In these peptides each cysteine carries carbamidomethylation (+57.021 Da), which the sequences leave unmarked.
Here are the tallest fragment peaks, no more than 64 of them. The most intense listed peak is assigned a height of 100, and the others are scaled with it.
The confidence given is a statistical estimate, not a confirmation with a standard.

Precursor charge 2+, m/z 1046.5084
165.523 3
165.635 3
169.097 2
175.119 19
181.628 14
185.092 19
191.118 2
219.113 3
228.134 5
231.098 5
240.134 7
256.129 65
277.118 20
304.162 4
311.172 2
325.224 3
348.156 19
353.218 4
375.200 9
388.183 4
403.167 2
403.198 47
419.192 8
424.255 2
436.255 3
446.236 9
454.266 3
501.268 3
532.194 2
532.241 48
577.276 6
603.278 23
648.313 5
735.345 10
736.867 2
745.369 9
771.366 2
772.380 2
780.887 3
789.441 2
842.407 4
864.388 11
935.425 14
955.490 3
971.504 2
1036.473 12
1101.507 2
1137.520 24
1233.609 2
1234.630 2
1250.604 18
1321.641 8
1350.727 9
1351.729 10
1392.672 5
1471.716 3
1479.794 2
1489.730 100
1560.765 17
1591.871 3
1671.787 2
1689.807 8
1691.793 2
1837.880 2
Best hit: (ac)-AAAFEAPAALTTAESAMAAER (confidence 99%)
Modifications: acetylation on the N-terminus; Elemental formula: C89H142N24O32S; Theoretical neutral mass: 2090.9943 Da; Backbone bonds with an ion: 19 of 20; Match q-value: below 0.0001; Organism: Cricetulus griseus; Precursor neutral mass: 2091.002 Da; Residues whose order the peaks leave open: A1-A2
What each peak is:
m/z 175.119: y1
m/z 304.162: y2
m/z 375.200: y3
m/z 446.236: y4
m/z 577.276: y5
m/z 648.313: y6
m/z 735.345: y7
m/z 864.388: y8
m/z 935.425: y9
m/z 1036.473: y10
m/z 1137.520: y11
m/z 1250.604: y12
m/z 1321.641: y13
m/z 1392.672: y14
m/z 1489.730: y15
m/z 745.369: y15^2
m/z 1560.765: y16
m/z 780.887: y16^2
m/z 1689.807: y17
m/z 185.092: b2
m/z 256.129: b3
m/z 403.198: b4
m/z 532.241: b5
m/z 603.278: b6
m/z 771.366: b8
m/z 842.407: b9
m/z 955.490: b10
m/z 1471.716: y15-18
m/z 772.380: y16-17^2
m/z 1671.787: y17-18
m/z 228.134: a3
m/z 169.097: int AP
m/z 191.118: int AF-28
m/z 219.113: int AF
m/z 240.134: int APA
m/z 277.118: int FE
m/z 311.172: int APAA
m/z 348.156: int AFE
m/z 353.218: int PAAL
m/z 403.167: int MAAE
m/z 419.192: int AAFE
m/z 454.266: int PAALT
Further peaks fit a co-eluting peptide: TSQAILQPVLAAEDFTIFK [z=2] - b4 388.183, b5 501.268, y12 1350.727, y14 1591.871

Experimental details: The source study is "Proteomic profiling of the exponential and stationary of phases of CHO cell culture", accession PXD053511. Sample organism: Cricetulus griseus. The sample: strain: CHO-K1GS (non-antibody producing); material: cell pellet; medium: CD FortiCHO with 4 mM L-glutamine; treatment: cycloheximide before harvest; dose: 100 µg/ml for 5 min; time: 96 h (exponential phase). Proteins were subjected to digestion with trypsin. Data were collected with HCD fragmentation on Orbitrap Eclipse.